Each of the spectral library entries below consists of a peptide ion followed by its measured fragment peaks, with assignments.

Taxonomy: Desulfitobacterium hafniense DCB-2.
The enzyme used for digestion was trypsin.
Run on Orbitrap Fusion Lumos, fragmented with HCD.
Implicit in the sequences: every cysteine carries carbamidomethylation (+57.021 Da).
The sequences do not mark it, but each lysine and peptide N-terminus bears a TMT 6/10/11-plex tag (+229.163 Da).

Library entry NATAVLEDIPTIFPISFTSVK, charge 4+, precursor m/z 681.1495
    101.141 / 43
    112.193 / 42
    112.508 / 40
    120.082 / 287 imm(F)
    137.767 / 43
    155.312 / 57
    161.552 / 51
    167.876 / 47
    169.865 / 48
    171.114 / 77 internal AV
    175.728 / 58
    176.611 / 48
    178.248 / 80
    178.254 / 935
    181.099 / 296 internal PT-H2O
    183.151 / 198 internal IP-CO
    187.145 / 69 internal TI-CO
    198.102 / 45
    199.109 / 294 internal PT
    207.114 / 72
    211.146 / 91 internal IP
    215.141 / 84 internal TI
    230.172 / 198 whole tag
    233.167 / 62
    235.910 / 65
    243.136 / 95 internal LE
    245.130 / 55 internal FP
    259.757 / 62
    280.167 / 90 internal PIS-H2O
    294.184 / 232 internal IPT-H2O
    298.178 / 114 internal PIS
    312.194 / 141 internal IPT
    314.255 / 64
    337.089 / 56
    343.710 / 68
    344.216 / 65 b1
    358.165 / 169 internal LED
    376.279 / 619 y1
    387.786 / 59
    391.944 / 54
    400.250 / 61
    415.254 / 70 b2
    431.268 / 67
    459.264 / 95 internal PTIF
    475.349 / 366 y2
    516.303 / 140 b3
    556.316 / 64 internal PTIFP
    559.344 / 83 a4
    562.381 / 539 y3
    587.341 / 669 b4
    658.414 / 78 a5
    663.430 / 311 y4
    686.410 / 999 b5
    719.184 / 77
    799.494 / 351 b6
    810.500 / 160 y5
    897.530 / 371 y6
    928.538 / 164 b7
    1043.564 / 820 b8
    1102.767 / 86
    1107.669 / 348 y8
    1156.649 / 164 b9
    1254.742 / 85 y9
    1315.407 / 74
Confidence in the match: very high, 99%

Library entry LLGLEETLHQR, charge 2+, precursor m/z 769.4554
    110.072 / 344 imm(H)
    155.094 / 47
    175.121 / 275 y1
    176.161 / 52
    178.253 / 51
    188.161 / 81
    230.172 / 999 whole tag
    251.153 / 60 internal LH
    266.127 / 158 internal HQ
    268.143 / 60
    269.127 / 43
    286.154 / 102 y2-NH3
    303.180 / 135 y2
    315.262 / 379 a1
    343.258 / 597 b1
    380.208 / 58
    388.177 / 55
    406.187 / 53
    423.214 / 242 y3-NH3
    428.348 / 68 a2
    440.241 / 119 y3
    456.343 / 260 b2
    513.365 / 263 b3
    536.299 / 45 y4-NH3
    553.326 / 90 y4
    598.455 / 80 a4
    625.325 / 39
    626.450 / 196 b4
    626.883 / 41
    637.348 / 46 y5-NH3
    654.374 / 250 y5
    682.399 / 54 b10^2
    727.498 / 49 a5
    747.443 / 42
    755.494 / 271 b5
    760.450 / 67 precursor-H2O^2
    760.943 / 142 precursor-NH3^2
    783.418 / 191 y6
    856.543 / 62 a6
    884.537 / 327 b6
    908.456 / 39
    912.461 / 138 y7
    941.559 / 81
    957.591 / 87 a7
    967.575 / 184 b7-H2O
    985.586 / 468 b7
    1021.538 / 37
    1025.546 / 113 y8
    1054.644 / 39
    1065.542 / 60 y9-NH3
    1070.676 / 68 a8
    1080.659 / 151 b8-H2O
    1082.568 / 578 y9
    1098.670 / 255 b8
    1178.628 / 80 y10-NH3
    1195.653 / 665 y10
    1235.730 / 56 b9
    1308.737 / 221
    1336.751 / 38
    1362.750 / 135
    1365.760 / 57
    1379.775 / 510
    1380.775 / 703
    1383.783 / 281
Confidence in the match: very high, 99%

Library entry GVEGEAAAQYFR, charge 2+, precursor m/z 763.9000
    101.072 / 96 imm(Q)
    115.087 / 92 internal AA-CO
    120.082 / 327 imm(F)
    136.077 / 418 imm(Y)
    143.083 / 82 internal AA
    158.094 / 204 y1-NH3
    175.120 / 646 y1
    178.250 / 112
    178.256 / 75
    186.154 / 95
    187.073 / 98 internal EG
    188.161 / 117
    190.099 / 188
    200.105 / 176 internal AQ
    230.172 / 698 whole tag
    258.110 / 101 internal GEA
    259.199 / 181 a1
    264.136 / 85
    271.142 / 87 internal AAQ
    283.146 / 224 internal YF-CO
    287.194 / 556 b1
    298.106 / 82
    305.163 / 304 y2-NH3
    311.141 / 77 internal YF
    322.190 / 134 y2
    358.268 / 436 a2
    363.169 / 79 internal AQY
    369.144 / 109
    386.263 / 352 b2
    386.709 / 153
    422.228 / 114
    440.181 / 95
    468.228 / 179 y3-NH3
    485.255 / 132 y3
    487.312 / 157 a3
    515.307 / 343 b3
    572.329 / 212 b4
    613.314 / 101 y4
    673.377 / 288 a5
    684.352 / 136 y5
    701.372 / 999 b5
    744.415 / 154 a6
    755.389 / 136 y6
    772.410 / 965 b6
    815.452 / 172 a7
    826.427 / 440 y7
    843.448 / 917 b7
    886.490 / 73 a8
    914.485 / 615 b8
    931.512 / 133
    955.469 / 73 y8
    1012.492 / 663 y9
    1014.550 / 129 a9
    1042.544 / 461 b9
    1123.524 / 78 y10-H2O
    1141.535 / 376 y10
    1240.604 / 142 y11
    1297.625 / 277
    1351.639 / 198
    1354.649 / 193
    1368.662 / 629
    1369.662 / 815
    1371.671 / 663
    1372.670 / 730
Confidence in the match: very high, 99%